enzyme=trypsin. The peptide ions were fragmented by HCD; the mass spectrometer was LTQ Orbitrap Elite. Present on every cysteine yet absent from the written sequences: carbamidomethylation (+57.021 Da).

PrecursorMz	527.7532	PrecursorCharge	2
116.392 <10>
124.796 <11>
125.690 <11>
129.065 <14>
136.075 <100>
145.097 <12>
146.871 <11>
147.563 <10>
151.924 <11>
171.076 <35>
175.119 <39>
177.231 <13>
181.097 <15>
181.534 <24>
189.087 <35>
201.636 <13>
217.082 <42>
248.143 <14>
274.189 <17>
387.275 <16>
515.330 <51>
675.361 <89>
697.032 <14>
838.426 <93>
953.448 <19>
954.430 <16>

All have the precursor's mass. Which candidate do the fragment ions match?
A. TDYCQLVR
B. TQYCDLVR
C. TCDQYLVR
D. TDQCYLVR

Option A, TDYCQLVR.

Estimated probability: 99%
What each peak is:
136.075  imm(Y)
838.426  y6
675.361  y5
515.330  y4
217.082  b2
175.119  y1
189.087  a2
953.448  y7
274.189  y2
387.275  y3